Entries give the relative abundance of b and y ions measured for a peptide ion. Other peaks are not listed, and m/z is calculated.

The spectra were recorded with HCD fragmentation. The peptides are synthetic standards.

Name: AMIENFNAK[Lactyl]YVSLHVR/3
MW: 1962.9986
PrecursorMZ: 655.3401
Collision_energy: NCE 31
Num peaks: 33
175.119 45 y1
203.085 100 b2
262.669 1 y4^2
274.187 16 y2
306.185 6 y5^2
316.169 15 b3
355.719 4 y6^2
411.246 34 y3
437.251 10 y7^2
445.212 6 b4
524.330 28 y4
537.309 5 y8^2
572.827 8 y9^2
611.362 78 y5
629.849 11 y10^2
703.383 13 y11^2
706.323 7 b6
710.431 49 y6
760.404 14 y12^2
777.387 3 b13^2
820.366 3 b7
824.926 8 y13^2
873.494 74 y7
881.468 7 y14^2
891.403 5 b8
895.451 1 b15^2
1073.610 36 y8
1091.519 1 b9
1144.647 24 y9
1258.690 20 y10
1405.759 6 y11
1519.802 5 y12
1648.844 1 y13

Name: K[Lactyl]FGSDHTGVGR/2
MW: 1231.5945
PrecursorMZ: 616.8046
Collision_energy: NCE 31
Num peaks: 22
175.119 22 y1
232.140 23 y2
313.672 7 y6^2
331.209 4 y3
348.192 19 b2
388.230 28 y4
405.213 16 b3
414.702 3 y8^2
443.212 25 y9^2
489.278 23 y5
492.245 3 b4
516.747 24 y10^2
607.272 7 b5
626.337 41 y6
741.364 16 y7
744.331 4 b6
828.396 12 y8
845.379 3 b7
885.417 100 y9
902.400 1 b8
1001.469 4 b9
1032.486 31 y10

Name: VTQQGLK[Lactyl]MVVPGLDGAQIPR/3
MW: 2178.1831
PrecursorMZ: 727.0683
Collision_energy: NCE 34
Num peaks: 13
175.119 45 y1
201.123 21 b2
272.172 47 y2
385.256 8 y3
414.235 9 b7^2
512.283 35 y10^2
641.373 31 y6
756.400 22 y7
827.462 18 b7
869.484 14 y8
926.505 21 y9
958.503 73 b8
1023.558 100 y10

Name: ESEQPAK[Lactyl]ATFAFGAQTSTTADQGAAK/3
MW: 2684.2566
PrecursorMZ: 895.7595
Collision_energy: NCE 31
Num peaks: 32
145.097 20 y3^2
147.113 79 y1
217.082 16 b2
218.150 11 y2
289.187 3 y3
346.124 27 b3
346.208 17 y4
381.193 7 y8^2
474.183 44 b4
474.267 43 y5
507.741 22 b9^2
581.275 2 b10^2
589.294 35 y6
625.305 12 y13^2
660.331 19 y7
761.379 31 y8
842.389 34 b7
862.427 56 y9
886.926 55 y18^2
913.426 9 b8
922.445 32 y19^2
949.458 44 y10
1014.474 21 b9
1022.503 17 y20^2
1050.506 72 y11
1161.542 100 b10
1178.565 18 y12
1249.602 18 y13
1306.623 75 y14
1453.692 3 y15
1507.706 4 b14
1671.797 3 y17

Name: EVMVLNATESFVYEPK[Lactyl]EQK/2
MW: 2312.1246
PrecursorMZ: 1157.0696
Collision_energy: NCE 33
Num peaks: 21
147.113 4 y1
229.118 35 b2
275.171 5 y2
360.159 34 b3
404.214 8 y3
459.227 11 b4
572.311 3 b5
604.330 4 y4
701.383 100 y5
757.391 5 b7
830.425 14 y6
993.489 19 y7
1074.514 2 b10
1092.548 12 y18^2
1092.557 12 y8
1239.626 4 y9
1326.658 7 y10
1455.700 4 y11
1556.748 4 y12
1627.785 2 y13
1741.828 3 y14

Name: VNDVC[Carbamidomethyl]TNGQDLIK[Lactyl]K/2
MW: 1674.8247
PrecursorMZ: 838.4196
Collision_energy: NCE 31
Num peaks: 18
147.113 19 y1
214.119 26 b2
329.146 100 b3
347.229 49 y2
428.214 10 b4
460.313 10 y3
573.397 10 y4
624.816 1 y10^2
688.424 9 y5
731.864 1 y12^2
788.885 1 y13^2
803.335 1 b7
816.483 3 y6
860.357 1 b8
873.504 17 y7
987.547 13 y8
988.415 1 b9
1088.595 23 y9

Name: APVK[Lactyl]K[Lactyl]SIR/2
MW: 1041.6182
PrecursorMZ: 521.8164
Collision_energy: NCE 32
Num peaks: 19
169.097 31 b2
175.119 13 y1
268.166 7 b3
288.179 1 y4^2
288.203 4 y2
334.703 1 b5^2
375.235 15 y3
388.237 5 y5^2
434.761 1 b7^2
437.771 7 y6^2
468.282 6 b4
486.298 100 y7^2
575.351 31 y4
668.398 2 b5
755.430 1 b6
775.467 51 y5
868.514 1 b7
874.536 38 y6
971.588 7 y7

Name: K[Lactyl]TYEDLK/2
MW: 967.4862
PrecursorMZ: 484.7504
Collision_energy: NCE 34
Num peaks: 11
147.113 79 y1
260.197 100 y2
302.171 34 b2
355.156 6 b5^2
375.224 25 y3
465.234 14 b3
504.266 23 y4
594.277 10 b4
667.330 81 y5
709.304 12 b5
768.377 80 y6

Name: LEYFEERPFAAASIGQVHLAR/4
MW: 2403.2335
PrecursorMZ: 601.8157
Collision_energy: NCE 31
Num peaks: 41
175.119 21 y1
243.134 100 b2
246.156 11 y2
248.653 13 y4^2
298.187 9 y5^2
359.240 25 y3
362.217 1 y6^2
390.727 28 y7^2
406.197 10 b3
447.269 14 y8^2
484.230 1 b7^2
490.785 13 y9^2
496.299 54 y4
526.304 12 y10^2
531.971 2 y15^3
553.266 5 b4
561.823 7 y11^2
574.985 8 y16^3
595.367 22 y5
597.341 1 y12^2
617.999 4 y17^3
667.022 9 y18^3
677.327 2 b11^2
682.308 2 b5
719.402 1 y14^2
721.376 28 y19^3
723.426 21 y6
756.362 1 b13^2
764.390 5 y20^3
780.448 96 y7
797.452 2 y15^2
861.974 3 y16^2
893.532 10 y8
926.495 12 y17^2
967.452 1 b7
980.564 15 y9
1000.029 12 y18^2
1051.601 5 y10
1122.638 2 y11
1193.675 1 y12
1511.717 1 b13

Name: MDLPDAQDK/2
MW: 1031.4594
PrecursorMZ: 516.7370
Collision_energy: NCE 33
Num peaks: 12
147.113 22 y1
247.075 70 b2
262.140 7 y2
337.161 20 y6^2
360.159 6 b3
390.198 5 y3
393.703 3 y7^2
461.235 26 y4
576.262 13 y5
673.315 100 y6
786.399 22 y7
901.426 18 y8

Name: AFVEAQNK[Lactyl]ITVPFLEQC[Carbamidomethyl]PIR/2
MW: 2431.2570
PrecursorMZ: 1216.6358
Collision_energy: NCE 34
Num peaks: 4
175.119 100 y1
219.113 57 b2
318.181 36 b3
385.256 43 y3

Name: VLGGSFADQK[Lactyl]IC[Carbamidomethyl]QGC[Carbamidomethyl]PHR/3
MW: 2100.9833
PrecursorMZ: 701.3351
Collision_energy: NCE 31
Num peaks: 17
175.119 100 y1
213.160 64 b2
270.181 21 b3
312.178 16 y2
327.203 7 b4
409.231 83 y3
414.235 3 b5
561.303 2 b6
626.283 12 y5
674.832 1 b12^2
678.319 2 y10^2
735.832 9 y11^2
747.367 3 b8
847.387 2 b15^2
875.426 4 b9
945.423 7 y16^2
1470.658 18 y11

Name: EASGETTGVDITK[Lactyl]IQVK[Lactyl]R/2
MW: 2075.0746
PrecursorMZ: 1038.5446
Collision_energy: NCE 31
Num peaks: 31
175.119 82 y1
201.087 11 b2
345.140 15 b4
375.235 44 y2
474.183 68 b5
474.303 37 y3
575.231 10 b6
602.362 96 y4
672.398 5 y10^2
676.278 10 b7
715.446 40 y5
733.300 14 b8
832.368 17 b9
851.431 6 b16^2
915.562 48 y6
938.505 8 y16^2
947.395 11 b10
951.489 3 b17^2
1016.610 71 y7
1060.479 2 b11
1129.694 41 y8
1161.527 12 b12
1244.721 100 y9
1343.789 17 y10
1400.811 71 y11
1474.727 4 b14
1501.858 33 y12
1602.786 10 b15
1602.906 28 y13
1701.854 2 b16
1731.949 9 y14

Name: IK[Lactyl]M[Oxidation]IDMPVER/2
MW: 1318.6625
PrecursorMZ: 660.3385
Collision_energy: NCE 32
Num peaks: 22
175.119 37 y1
304.162 9 y2
314.207 100 b2
316.165 1 y5^2
403.230 2 y3
459.227 3 b7^2
461.243 21 b3
500.283 62 y4
503.738 1 y8^2
508.761 1 b8^2
573.283 1 b9^2
574.327 5 b4
603.797 26 y9^2
631.323 86 y5
689.354 6 b5
746.350 65 y6
859.434 79 y7
917.447 7 b7
1006.470 86 y8
1016.516 1 b8
1145.558 1 b9
1206.586 6 y9